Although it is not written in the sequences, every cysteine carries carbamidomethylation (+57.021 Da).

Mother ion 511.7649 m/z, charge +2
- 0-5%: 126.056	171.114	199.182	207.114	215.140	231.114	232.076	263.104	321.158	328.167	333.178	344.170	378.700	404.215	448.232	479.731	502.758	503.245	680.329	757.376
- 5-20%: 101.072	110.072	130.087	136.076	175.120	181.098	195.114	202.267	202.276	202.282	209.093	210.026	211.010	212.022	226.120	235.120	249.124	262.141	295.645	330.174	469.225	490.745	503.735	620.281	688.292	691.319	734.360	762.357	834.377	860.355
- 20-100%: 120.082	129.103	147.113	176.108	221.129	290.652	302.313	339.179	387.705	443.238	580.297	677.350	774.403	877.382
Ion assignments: y8^2 = 387.705, y8 = 774.403, y7 = 677.350, a2 = 221.129, b5^2 = 290.652, immonium F = 120.082, y5 = 443.238, y7^2 = 339.179, b2 = 249.124, y1 = 175.120, immonium H = 110.072, int. PP = 195.114, int. PH = 235.120, b2-H2O = 231.114, b3-H2O = 328.167, precursor-H2O^2 = 502.758, y8-NH3 = 757.376
Candidate sequences:
  FTPPHGGGPR - 90%
Monoisotopic mass: 1021.5094 Da
Intensity explained: 52%
Bonds covered: 4 of 9
Taxon: Bos taurus
Neutral mass: 1021.515 Da

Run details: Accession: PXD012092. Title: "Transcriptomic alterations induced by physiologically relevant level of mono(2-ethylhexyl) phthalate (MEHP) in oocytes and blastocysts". Sample source (organism): Bos taurus. Digestion: trypsin. The instrument in this experiment was Q Exactive.